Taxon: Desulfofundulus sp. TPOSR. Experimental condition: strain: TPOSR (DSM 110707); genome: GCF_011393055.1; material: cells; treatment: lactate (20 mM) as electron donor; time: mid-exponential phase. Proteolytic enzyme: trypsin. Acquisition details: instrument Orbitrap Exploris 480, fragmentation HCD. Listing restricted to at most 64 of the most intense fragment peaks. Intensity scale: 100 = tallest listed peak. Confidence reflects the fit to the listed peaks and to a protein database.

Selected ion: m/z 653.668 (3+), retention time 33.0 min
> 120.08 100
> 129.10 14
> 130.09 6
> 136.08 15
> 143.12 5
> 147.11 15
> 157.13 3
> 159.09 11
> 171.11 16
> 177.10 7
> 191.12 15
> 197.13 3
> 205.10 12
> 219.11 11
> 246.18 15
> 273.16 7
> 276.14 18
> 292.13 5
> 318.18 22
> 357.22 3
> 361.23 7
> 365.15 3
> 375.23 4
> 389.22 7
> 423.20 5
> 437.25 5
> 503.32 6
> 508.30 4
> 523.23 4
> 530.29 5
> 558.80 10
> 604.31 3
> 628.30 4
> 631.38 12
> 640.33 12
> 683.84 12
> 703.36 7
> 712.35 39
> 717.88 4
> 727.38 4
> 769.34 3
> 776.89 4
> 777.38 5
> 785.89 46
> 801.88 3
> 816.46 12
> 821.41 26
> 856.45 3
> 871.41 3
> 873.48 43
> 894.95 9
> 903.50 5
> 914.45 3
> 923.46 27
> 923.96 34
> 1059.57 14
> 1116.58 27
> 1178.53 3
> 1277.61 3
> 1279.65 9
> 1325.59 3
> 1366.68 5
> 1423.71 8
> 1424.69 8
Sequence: IGFAFGSYGWGGQGAKEVK (99%)
Modified residues: none
Theoretical neutral mass: 1957.9686 Da
Explained intensity: 91%
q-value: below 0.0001
Neutral mass: 1957.982 Da
Order not shown by the fragments: G12-Q13, G14-A15
Explained peaks: 120.08 = imm(F), 129.10 = y1-H2O, 130.09 = y1-NH3, 136.08 = imm(Y), 143.12 = a2, 147.11 = y1, 159.09 = imm(W), 171.11 = b2, 177.10 = int GF-CO, 191.12 = int FA-CO, 205.10 = int GF, 219.11 = int FA, 246.18 = y2, 276.14 = int GFA, 292.13 = int FGS, 318.18 = b3, 357.22 = y3-H2O, 361.23 = a4, 365.15 = int GSYG, 375.23 = y3, 389.22 = b4, 423.20 = int GFAF, 437.25 = y9^2+, 503.32 = y4, 530.29 = y10^2+, 558.80 = y11^2+, 631.38 = y6, 640.33 = y12^2+, 683.84 = y13^2+, 703.36 = y14-H2O^2+, 712.35 = y14^2+, 776.89 = y15-H2O^2+, 777.38 = y15-NH3^2+, 785.89 = y15^2+, 816.46 = y8, 821.41 = y16^2+, 873.48 = y9, 894.95 = y17^2+, 914.45 = y18-H2O^2+, 923.46 = y18^2+, 923.96 = y18^2+ 13C, 1059.57 = y10, 1116.58 = y11, 1279.65 = y12, 1366.68 = y13, 1423.71 = y14